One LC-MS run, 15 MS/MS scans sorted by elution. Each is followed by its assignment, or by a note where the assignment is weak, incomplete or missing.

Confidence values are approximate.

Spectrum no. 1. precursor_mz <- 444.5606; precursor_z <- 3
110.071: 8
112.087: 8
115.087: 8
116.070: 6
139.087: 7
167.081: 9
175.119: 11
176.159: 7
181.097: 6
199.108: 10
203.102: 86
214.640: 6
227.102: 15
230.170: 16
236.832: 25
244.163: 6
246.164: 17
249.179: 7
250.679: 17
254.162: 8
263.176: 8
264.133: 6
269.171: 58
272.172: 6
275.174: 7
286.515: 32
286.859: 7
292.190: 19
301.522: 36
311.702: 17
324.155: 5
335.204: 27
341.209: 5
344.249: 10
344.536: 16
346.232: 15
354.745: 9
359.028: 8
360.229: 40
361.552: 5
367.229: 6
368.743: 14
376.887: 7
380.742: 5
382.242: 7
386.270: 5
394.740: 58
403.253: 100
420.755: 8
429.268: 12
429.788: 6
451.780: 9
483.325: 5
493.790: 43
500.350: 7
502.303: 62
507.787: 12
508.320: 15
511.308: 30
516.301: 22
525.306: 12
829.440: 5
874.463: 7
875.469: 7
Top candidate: no reliable match

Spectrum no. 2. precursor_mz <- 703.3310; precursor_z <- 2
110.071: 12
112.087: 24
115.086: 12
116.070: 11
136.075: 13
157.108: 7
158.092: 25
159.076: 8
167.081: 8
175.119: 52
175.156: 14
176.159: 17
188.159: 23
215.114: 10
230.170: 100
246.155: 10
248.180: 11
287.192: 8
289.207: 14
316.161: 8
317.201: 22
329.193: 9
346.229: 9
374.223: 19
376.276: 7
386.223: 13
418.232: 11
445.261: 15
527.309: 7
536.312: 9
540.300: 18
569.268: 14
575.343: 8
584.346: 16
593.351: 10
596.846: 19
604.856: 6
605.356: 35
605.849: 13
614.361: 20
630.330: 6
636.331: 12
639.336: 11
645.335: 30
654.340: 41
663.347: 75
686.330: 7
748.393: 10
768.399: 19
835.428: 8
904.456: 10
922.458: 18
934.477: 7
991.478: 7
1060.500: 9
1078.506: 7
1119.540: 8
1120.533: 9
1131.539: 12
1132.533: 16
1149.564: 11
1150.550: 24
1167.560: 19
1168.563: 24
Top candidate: [TMT6plex]-SS[Phospho]SSGSLSATGR
Reliability: 0.65
Also possible: anything else (0.35)
Annotation:
  175.119 y1 +R
  748.393 y8
  835.428 y9 +S
  922.458 y10 +S
  317.201 b1 +[TMT6plex]-S
  157.108 y1-H2O
  158.092 y1-NH3
  215.114 y2-NH3
  316.161 y3-NH3
  991.478 y11-H3PO4
  386.223 b2-H3PO4
  904.456 b8-H3PO4
  289.207 a1
  654.340 precursor-H3PO4²⁺
  112.087 immonium R-NH3
  230.170 whole tag

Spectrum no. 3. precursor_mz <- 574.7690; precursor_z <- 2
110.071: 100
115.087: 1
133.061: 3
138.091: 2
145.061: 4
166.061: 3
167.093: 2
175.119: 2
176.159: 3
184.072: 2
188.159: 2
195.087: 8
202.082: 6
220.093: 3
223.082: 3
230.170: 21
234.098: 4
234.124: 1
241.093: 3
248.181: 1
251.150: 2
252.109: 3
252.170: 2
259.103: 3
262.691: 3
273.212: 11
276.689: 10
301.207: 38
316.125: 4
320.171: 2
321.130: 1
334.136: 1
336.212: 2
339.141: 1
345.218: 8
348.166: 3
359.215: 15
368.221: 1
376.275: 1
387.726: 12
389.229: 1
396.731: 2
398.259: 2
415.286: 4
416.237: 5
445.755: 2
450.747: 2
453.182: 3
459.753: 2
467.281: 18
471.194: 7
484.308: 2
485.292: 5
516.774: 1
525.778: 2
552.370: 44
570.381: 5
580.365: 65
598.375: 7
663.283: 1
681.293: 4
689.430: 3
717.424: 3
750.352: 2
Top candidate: [TMT6plex]-APS[Phospho]IHGGSGG
Reliability: 0.99
Also possible: none
Molecular formula: C42[13C]4H75N13[15N]O18P | Intensity explained: 71% | Bond coverage: 6 of 9 | Protein's organism: Homo sapiens
Annotation:
  133.061 y2 +GG
  220.093 y3 +S
  334.136 y5 +GG
  471.194 y6 +H
  301.207 b1 +[TMT6plex]-A
  398.259 b2 +P
  202.082 y3-H2O
  259.103 y4-H2O
  316.125 y5-H2O
  453.182 y6-H2O
  750.352 y9-H3PO4
  467.281 b3-H3PO4
  580.365 b4-H3PO4
  717.424 b5-H3PO4
  359.215 b5-H3PO4²⁺
  387.726 b6-H3PO4²⁺
  416.237 b7-H3PO4²⁺
  459.753 b8-H3PO4²⁺
  273.212 a1
  525.778 precursor-H3PO4²⁺
  145.061 int. GS
  167.093 int. HG-CO
  195.087 int. HG
  251.150 int. IH
  252.109 int. HGG
  339.141 int. HGGS
  110.071 immonium H
  230.170 whole tag

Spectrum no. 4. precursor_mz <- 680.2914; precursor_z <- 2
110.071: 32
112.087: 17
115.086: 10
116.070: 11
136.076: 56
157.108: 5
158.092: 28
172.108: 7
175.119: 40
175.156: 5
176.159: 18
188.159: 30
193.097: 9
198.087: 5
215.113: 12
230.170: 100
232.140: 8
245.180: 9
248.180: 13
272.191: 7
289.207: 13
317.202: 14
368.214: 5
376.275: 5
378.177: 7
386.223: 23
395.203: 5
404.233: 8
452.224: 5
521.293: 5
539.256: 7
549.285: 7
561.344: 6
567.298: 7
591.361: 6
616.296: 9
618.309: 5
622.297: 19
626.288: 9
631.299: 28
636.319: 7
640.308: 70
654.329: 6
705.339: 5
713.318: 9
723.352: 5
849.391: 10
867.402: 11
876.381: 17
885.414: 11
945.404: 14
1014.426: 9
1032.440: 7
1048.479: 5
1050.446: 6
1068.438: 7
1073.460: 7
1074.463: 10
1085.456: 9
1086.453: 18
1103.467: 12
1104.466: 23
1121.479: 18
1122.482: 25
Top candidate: [TMT6plex]-SS[Phospho]YSSSGYGR
Reliability: 0.65
Also possible: [TMT6plex]-SSYS[Phospho]SSGYGR (0.20); [TMT6plex]-SSYSS[Phospho]SGYGR (0.10)
Positional isomers that this scan does not fully resolve.
Protein's organism: Homo sapiens
Annotation (first sequence):
  175.119 y1 +R
  232.140 y2 +G
  395.203 y3 +Y
  452.224 y4 +G
  539.256 y5 +S
  626.288 y6 +S
  713.318 y7 +S
  876.381 y8 +Y
  317.202 b1 +[TMT6plex]-S
  157.108 y1-H2O
  158.092 y1-NH3
  215.113 y2-NH3
  378.177 y3-NH3
  945.404 y9-H3PO4
  386.223 b2-H3PO4
  549.285 b3-H3PO4
  636.319 b4-H3PO4
  723.352 b5-H3PO4
  867.402 b7-H3PO4
  289.207 a1
  631.299 precursor-H3PO4²⁺
  112.087 immonium R-NH3
  136.076 immonium Y
  230.170 whole tag

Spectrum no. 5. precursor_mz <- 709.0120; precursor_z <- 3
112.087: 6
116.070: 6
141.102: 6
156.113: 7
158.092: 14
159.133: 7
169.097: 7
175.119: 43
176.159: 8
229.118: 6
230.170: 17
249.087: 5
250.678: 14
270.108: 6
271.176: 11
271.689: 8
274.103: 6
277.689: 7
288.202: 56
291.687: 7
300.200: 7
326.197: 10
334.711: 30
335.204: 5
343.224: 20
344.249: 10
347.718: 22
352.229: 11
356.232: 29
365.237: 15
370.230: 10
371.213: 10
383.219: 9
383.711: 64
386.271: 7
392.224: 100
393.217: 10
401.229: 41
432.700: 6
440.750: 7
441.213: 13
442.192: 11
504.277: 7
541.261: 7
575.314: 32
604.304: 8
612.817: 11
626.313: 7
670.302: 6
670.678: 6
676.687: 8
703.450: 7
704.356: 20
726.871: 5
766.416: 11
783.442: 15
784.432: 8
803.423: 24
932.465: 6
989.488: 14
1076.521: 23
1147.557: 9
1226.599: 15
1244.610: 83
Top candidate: [TMT6plex]-RRGS[Phospho]DPASGEVEASQLR picked at isotope +1
Reliability: 0.65
Also possible: anything else (0.35)
Annotation:
  175.119 y1 +R
  288.202 y2 +L
  386.271 b1 +[TMT6plex]-R
  271.689 b2²⁺ +R
  300.200 b3²⁺ +G
  441.213 b5²⁺ +S[Phospho]D
  158.092 y1-NH3
  271.176 y2-NH3
  784.432 y7-H2O
  1226.599 y12-NH3
  291.687 b3-NH3²⁺
  334.711 b4-H3PO4²⁺
  783.442 b5-H3PO4
  392.224 b5-H3PO4²⁺
  432.700 b5-NH3²⁺
  440.750 b6-H3PO4²⁺
  612.817 b10-H3PO4²⁺
  726.871 b12-H3PO4²⁺
  274.103 int. SGE
  442.192 int. PASGE
  541.261 int. PASGEV
  112.087 immonium R-NH3
  230.170 whole tag

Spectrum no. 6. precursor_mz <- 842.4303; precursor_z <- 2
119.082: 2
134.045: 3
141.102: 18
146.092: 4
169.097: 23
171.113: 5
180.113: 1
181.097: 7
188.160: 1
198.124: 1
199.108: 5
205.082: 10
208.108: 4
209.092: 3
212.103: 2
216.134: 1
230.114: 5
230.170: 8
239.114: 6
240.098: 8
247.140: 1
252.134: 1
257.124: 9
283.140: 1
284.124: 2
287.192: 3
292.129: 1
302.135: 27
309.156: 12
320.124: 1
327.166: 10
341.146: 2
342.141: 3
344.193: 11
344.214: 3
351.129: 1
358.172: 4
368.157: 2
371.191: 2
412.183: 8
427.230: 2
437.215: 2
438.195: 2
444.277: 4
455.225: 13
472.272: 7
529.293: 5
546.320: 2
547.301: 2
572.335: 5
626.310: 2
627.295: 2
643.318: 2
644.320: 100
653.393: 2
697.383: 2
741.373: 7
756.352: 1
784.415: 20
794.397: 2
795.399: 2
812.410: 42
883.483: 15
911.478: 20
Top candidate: unknown

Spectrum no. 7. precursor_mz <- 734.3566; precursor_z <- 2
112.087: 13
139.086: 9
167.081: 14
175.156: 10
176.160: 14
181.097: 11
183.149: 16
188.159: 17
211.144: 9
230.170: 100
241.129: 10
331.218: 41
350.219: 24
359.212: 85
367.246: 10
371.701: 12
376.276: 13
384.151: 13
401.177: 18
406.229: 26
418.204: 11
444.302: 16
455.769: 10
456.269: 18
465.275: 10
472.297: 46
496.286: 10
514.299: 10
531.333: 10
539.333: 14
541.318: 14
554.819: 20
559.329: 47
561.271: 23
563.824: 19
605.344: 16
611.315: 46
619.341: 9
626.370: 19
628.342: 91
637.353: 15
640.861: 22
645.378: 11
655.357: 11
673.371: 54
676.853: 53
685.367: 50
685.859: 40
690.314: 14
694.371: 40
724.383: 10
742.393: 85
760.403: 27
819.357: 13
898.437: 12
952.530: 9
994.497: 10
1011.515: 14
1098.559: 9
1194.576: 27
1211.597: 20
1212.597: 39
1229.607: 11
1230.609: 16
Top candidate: [TMT6plex]-ELSNS[Phospho]PLREN
Reliability: 0.99
Also possible: none
Molecular formula: C55[13C]4H100N16[15N]O24P | Intensity explained: 56% | Bond coverage: 6 of 9 | Protein's organism: Homo sapiens
Annotation:
  418.204 y3 +REN
  628.342 y5 +PL
  359.212 b1 +[TMT6plex]-E
  472.297 b2 +L
  559.329 b3 +S
  673.371 b4 +N
  401.177 y3-NH3
  611.315 y5-NH3
  898.437 y8-H3PO4
  1011.515 y9-H3PO4
  541.318 b3-H2O
  655.357 b4-H2O
  742.393 b5-H3PO4
  952.530 b7-H3PO4
  554.819 b8-H3PO4²⁺
  619.341 b9-H3PO4²⁺
  331.218 a1
  444.302 a2
  531.333 a3
  645.378 a4
  685.367 precursor-H3PO4²⁺
  183.149 int. PL-CO
  211.144 int. PL
  367.246 int. PLR
  496.286 int. PLRE
  112.087 immonium R-NH3
  230.170 whole tag

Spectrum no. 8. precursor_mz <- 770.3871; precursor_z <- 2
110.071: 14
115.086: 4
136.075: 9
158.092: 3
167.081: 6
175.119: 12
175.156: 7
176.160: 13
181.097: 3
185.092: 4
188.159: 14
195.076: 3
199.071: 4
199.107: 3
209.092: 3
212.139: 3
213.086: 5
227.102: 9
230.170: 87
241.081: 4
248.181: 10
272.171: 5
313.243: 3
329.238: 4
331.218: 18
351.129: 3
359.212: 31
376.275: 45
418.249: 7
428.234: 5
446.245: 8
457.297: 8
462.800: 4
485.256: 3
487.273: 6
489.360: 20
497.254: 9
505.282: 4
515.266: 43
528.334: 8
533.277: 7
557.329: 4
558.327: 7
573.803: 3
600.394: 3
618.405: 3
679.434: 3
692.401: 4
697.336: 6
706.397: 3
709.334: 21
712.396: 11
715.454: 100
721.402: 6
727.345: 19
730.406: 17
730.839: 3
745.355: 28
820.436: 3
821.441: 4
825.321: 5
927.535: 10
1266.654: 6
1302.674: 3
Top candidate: [TMT6plex]-ESS[Phospho]PDPELK[TMT6plex]
Reliability: 0.98
Also possible: none
Molecular formula: C58[13C]8H109N12[15N]2O25P | Intensity explained: 59% | Bond coverage: 7 of 8 | Protein's organism: Homo sapiens
Annotation:
  376.275 y1 +K[TMT6plex]
  489.360 y2 +L
  618.405 y3 +E
  715.454 y4 +P
  927.535 y6 +PD
  359.212 b1 +[TMT6plex]-E
  446.245 b2 +S
  825.321 b5 +S[Phospho]PD
  600.394 y3-H2O
  428.234 b2-H2O
  515.266 b3-H3PO4
  727.345 b5-H3PO4
  331.218 a1
  418.249 a2
  721.402 precursor-H3PO4²⁺
  185.092 int. PD-CO
  199.107 int. PE-CO
  209.092 int. PE-H2O
  213.086 int. PD
  227.102 int. PE
  230.170 whole tag

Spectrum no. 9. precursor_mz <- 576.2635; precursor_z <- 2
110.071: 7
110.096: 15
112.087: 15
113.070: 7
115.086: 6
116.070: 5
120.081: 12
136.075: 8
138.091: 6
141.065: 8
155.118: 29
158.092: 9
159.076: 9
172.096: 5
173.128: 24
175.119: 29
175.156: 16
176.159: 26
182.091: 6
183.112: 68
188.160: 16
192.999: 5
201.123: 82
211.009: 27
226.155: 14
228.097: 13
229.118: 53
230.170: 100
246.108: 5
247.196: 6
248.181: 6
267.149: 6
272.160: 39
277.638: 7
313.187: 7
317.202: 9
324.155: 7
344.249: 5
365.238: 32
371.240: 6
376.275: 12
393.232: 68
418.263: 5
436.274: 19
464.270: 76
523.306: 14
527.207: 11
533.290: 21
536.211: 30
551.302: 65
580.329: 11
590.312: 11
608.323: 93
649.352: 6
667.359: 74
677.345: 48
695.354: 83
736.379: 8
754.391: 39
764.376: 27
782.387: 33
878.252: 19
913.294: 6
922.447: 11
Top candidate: [TMT6plex]-YASGSSAS[Phospho]L
Reliability: 0.99
Also possible: none
Molecular formula: C43[13C]4H76N10[15N]O20P | Intensity explained: 64% | Bond coverage: 6 of 8 | Protein's organism: Homo sapiens
Annotation:
  393.232 b1 +[TMT6plex]-Y
  464.270 b2 +A
  551.302 b3 +S
  608.323 b4 +G
  695.354 b5 +S
  782.387 b6 +S
  201.123 y2-H3PO4
  272.160 y3-H3PO4
  533.290 b3-H2O
  590.312 b4-H2O
  677.345 b5-H2O
  764.376 b6-H2O
  922.447 b8-H3PO4
  365.238 a1
  436.274 a2
  523.306 a3
  580.329 a4
  667.359 a5
  754.391 a6
  141.065 int. AS-H2O
  159.076 int. AS
  228.097 int. SSA-H2O
  246.108 int. SSA
  136.075 immonium Y
  230.170 whole tag

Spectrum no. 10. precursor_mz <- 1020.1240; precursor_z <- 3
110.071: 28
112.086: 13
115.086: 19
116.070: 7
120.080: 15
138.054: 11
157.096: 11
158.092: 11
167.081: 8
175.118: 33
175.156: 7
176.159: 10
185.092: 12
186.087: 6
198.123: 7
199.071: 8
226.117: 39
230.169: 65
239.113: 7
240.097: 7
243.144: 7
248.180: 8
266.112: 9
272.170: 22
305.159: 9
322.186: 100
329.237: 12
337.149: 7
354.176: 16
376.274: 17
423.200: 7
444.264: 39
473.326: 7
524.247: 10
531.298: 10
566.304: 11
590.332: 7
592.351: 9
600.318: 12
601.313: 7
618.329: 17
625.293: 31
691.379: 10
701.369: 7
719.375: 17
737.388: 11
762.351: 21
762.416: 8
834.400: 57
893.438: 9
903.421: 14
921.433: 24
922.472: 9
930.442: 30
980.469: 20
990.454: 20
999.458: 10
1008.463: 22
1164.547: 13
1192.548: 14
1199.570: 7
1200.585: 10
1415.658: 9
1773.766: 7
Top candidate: [TMT6plex]-VDSSTNSSPSPQQSESLS[Phospho]PAHTSDFR picked at isotope +1
Reliability: 0.65
Also possible: [TMT6plex]-VDSSTN[Deamidated]S[Phospho]SPSPQQSESLSPAHTSDFR (0.30)
Protein's organism: Homo sapiens
Annotation (first sequence):
  175.118 y1 +R
  322.186 y2 +F
  524.247 y4 +SD
  625.293 y5 +T
  762.351 y6 +H
  930.442 y8 +PA
  329.237 b1 +[TMT6plex]-V
  444.264 b2 +D
  531.298 b3 +S
  618.329 b4 +S
  719.375 b5 +T
  158.092 y1-NH3
  305.159 y2-NH3
  999.458 y9-H3PO4
  1199.570 y11-H3PO4
  1415.658 y13-H3PO4
  600.318 b4-H2O
  701.369 b5-H2O
  903.421 b7-NH3
  990.454 b8-NH3
  590.332 a4
  691.379 a5
  157.096 int. SP-CO
  167.081 int. SP-H2O
  185.092 int. SP
  198.123 int. PQ-CO
  226.117 int. PQ
  239.113 int. HT
  354.176 int. PQQ
  110.071 immonium H
  112.086 immonium R-NH3
  120.080 immonium F
  230.169 whole tag

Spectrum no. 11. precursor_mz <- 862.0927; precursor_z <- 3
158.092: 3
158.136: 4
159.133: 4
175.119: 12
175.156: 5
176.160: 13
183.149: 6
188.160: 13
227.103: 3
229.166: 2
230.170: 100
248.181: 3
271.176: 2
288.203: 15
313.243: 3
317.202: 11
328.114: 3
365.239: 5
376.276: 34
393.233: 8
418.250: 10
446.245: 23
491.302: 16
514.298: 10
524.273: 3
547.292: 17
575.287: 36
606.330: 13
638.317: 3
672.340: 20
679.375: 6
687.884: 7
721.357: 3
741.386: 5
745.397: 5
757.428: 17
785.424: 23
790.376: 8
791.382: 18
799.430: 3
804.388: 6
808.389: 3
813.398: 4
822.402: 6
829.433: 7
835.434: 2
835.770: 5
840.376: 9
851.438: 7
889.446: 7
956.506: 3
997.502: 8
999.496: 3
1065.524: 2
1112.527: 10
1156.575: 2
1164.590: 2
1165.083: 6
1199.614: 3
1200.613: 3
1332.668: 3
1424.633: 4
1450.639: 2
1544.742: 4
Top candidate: [TMT6plex]-SQEPIPDDQK[TMT6plex]VS[Phospho]DDDK[TMT6plex] picked at isotope +1
Reliability: 0.75
Also possible: anything else (0.25)
Annotation:
  376.276 y1 +K[TMT6plex]
  491.302 y2 +D
  606.330 y3 +D
  721.357 y4 +D
  317.202 b1 +[TMT6plex]-S
  790.376 y5-H3PO4
  889.446 y6-H3PO4
  687.884 y8-H3PO4²⁺
  745.397 y9-H3PO4²⁺
  851.438 y11-H3PO4²⁺
  956.506 y13-H3PO4²⁺
  230.170 whole tag
  791.382 y5-H3PO4 M+1

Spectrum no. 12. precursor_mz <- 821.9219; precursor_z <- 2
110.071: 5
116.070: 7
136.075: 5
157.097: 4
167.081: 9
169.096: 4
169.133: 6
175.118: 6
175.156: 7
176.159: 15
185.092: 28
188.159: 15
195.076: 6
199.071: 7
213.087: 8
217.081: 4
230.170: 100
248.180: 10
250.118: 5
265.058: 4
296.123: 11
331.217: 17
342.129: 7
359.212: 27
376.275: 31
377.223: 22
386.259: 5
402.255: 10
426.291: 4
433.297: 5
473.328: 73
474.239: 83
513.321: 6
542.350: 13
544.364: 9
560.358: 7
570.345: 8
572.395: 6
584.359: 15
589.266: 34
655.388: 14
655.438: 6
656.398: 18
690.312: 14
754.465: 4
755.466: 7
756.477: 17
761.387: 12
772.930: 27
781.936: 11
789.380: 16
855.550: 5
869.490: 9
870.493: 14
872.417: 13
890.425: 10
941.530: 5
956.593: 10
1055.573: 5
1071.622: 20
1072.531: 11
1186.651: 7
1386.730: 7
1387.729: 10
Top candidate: [TMT6plex]-EN[Deamidated]DT[Phospho]VTISPK[TMT6plex]
Reliability: 0.85
Also possible: anything else (0.15)
Molecular formula: C62[13C]8H118N13[15N]2O27P | Intensity explained: 59% | Bond coverage: 6 of 9 | Protein's organism: Homo sapiens
Annotation:
  376.275 y1 +K[TMT6plex]
  473.328 y2 +P
  560.358 y3 +S
  359.212 b1 +[TMT6plex]-E
  474.239 b2 +N[Deamidated]
  589.266 b3 +D
  542.350 y3-H2O
  655.438 y4-H2O
  756.477 y5-H2O
  855.550 y6-H2O
  956.593 y7-H3PO4
  1071.622 y8-H3PO4
  1186.651 y9-H3PO4
  872.417 b6-H3PO4
  1072.531 b8-H3PO4
  331.217 a1
  772.930 precursor-H3PO4²⁺
  157.097 int. SP-CO
  167.081 int. SP-H2O
  185.092 int. SP
  230.170 whole tag

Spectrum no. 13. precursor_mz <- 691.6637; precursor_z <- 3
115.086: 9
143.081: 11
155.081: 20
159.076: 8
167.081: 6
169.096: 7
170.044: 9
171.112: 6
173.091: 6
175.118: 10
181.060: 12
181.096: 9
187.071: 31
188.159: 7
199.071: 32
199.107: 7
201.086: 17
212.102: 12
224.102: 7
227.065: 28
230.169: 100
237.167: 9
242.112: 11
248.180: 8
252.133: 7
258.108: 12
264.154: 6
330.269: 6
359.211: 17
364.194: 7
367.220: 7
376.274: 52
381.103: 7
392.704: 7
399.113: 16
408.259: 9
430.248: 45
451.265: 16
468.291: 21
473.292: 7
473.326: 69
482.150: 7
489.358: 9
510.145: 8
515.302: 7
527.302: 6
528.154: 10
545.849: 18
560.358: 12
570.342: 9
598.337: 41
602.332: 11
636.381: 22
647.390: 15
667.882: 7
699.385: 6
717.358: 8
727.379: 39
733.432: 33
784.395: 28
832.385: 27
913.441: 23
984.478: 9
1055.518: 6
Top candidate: [TMT6plex]-GIDSDDVQDN[Deamidated]S[Phospho]QLK[TMT6plex]
Reliability: 0.35
Also possible: [TMT6plex]-GIDSDDVQDNS[Phospho]QLK[TMT6plex] picked at isotope +1 (0.15); [TMT6plex]-GIDSDDVQ[Deamidated]DNS[Phospho]QLK[TMT6plex] (0.10); [TMT6plex]-GIDSDDVQDNS[Phospho]Q[Deamidated]LK[TMT6plex] (0.05); anything else (0.35)
Deamidation and a 13C precursor both add about 1 Da.
Annotation (first sequence):
  376.274 y1 +K[TMT6plex]
  489.358 y2 +L
  515.302 b3 +[TMT6plex]-GID
  602.332 b4 +S
  717.358 b5 +D
  832.385 b6 +D
  913.441 b7-H2O
  230.169 whole tag

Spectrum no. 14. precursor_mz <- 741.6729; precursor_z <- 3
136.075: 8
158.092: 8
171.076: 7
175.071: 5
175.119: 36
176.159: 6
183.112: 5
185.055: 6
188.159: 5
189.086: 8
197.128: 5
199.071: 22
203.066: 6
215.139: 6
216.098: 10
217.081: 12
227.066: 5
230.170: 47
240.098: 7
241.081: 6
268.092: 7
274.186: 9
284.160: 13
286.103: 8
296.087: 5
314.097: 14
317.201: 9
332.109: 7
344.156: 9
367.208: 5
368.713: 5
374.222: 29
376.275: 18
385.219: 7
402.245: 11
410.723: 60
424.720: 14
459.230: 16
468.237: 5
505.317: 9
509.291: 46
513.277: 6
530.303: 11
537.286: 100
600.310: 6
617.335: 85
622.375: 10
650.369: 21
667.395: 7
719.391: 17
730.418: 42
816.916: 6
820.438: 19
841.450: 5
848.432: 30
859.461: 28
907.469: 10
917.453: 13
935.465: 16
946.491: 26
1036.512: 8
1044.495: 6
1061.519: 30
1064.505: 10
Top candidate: [TMT6plex]-SGYISES[Phospho]EN[Deamidated]SEISQQVR
Reliability: 0.55
Also possible: [TMT6plex]-SGYIS[Phospho]ESENSEISQQVR picked at isotope +1 (0.35)
Protein's organism: Homo sapiens
Annotation (first sequence):
  175.119 y1 +R
  274.186 y2 +V
  402.245 y3 +Q
  530.303 y4 +Q
  617.335 y5 +S
  730.418 y6 +I
  859.461 y7 +E
  946.491 y8 +S
  1061.519 y9 +N[Deamidated]
  317.201 b1 +[TMT6plex]-S
  374.222 b2 +G
  537.286 b3 +Y
  650.369 b4 +I
  158.092 y1-NH3
  385.219 y3-NH3
  513.277 y4-NH3
  600.310 y5-NH3
  841.450 y7-H2O
  1044.495 y9-NH3
  719.391 b5-H2O
  848.432 b6-H2O
  935.465 b7-H3PO4
  1064.505 b8-H3PO4
  509.291 a3
  622.375 a4
  175.071 int. N[Deamidated]S-CO
  185.055 int. N[Deamidated]S-H2O
  189.086 int. SE-CO
  199.071 int. SE-H2O
  203.066 int. N[Deamidated]S
  216.098 int. SQ
  217.081 int. SE
  314.097 int. EN[Deamidated]S-H2O
  332.109 int. EN[Deamidated]S
  344.156 int. SQQ
  136.075 immonium Y
  230.170 whole tag

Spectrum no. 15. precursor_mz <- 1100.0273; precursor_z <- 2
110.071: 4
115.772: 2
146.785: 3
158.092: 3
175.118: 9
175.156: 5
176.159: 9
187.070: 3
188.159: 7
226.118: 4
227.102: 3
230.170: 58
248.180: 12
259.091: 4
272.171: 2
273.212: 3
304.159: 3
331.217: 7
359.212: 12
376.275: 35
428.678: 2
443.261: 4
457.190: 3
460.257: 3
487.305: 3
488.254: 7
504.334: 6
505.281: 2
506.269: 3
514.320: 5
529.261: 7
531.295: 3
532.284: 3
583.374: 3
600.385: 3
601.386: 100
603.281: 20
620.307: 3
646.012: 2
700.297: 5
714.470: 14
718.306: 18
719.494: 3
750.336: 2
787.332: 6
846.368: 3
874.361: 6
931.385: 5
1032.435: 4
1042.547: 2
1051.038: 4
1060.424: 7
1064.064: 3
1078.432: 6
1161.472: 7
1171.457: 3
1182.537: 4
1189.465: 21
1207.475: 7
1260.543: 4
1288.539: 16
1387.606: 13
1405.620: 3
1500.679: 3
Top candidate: [TMT6plex]-EEDDS[Phospho]SGEEVVIPQK[TMT6plex]
Reliability: 0.65
Also possible: [TMT6plex]-EEDDSS[Phospho]GEEVVIPQK[TMT6plex] (0.35)
Positional isomers that this scan does not fully resolve.
Protein's organism: Homo sapiens
Annotation (first sequence):
  376.275 y1 +K[TMT6plex]
  504.334 y2 +Q
  601.386 y3 +P
  714.470 y4 +I
  359.212 b1 +[TMT6plex]-E
  488.254 b2 +E
  603.281 b3 +D
  718.306 b4 +D
  487.305 y2-NH3
  583.374 y3-H2O
  700.297 b4-H2O
  787.332 b5-H3PO4
  874.361 b6-H3PO4
  931.385 b7-H3PO4
  1060.424 b8-H3PO4
  1189.465 b9-H3PO4
  1288.539 b10-H3PO4
  1387.606 b11-H3PO4
  1500.679 b12-H3PO4
  331.217 a1
  460.257 a2
  1051.038 precursor-H3PO4²⁺
  187.070 int. GE
  226.118 int. PQ
  259.091 int. EE
  230.170 whole tag

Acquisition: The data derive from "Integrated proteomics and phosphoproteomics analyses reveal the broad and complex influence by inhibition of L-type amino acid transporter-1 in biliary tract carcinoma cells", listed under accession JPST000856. This sample is of Homo sapiens origin. Experimental condition: strain: KKU-213; material: biliary tract cancer cells; extract: IMAC phosphopeptide enrichment. The digesting enzyme was trypsin. Acquisition was done on Q Exactive.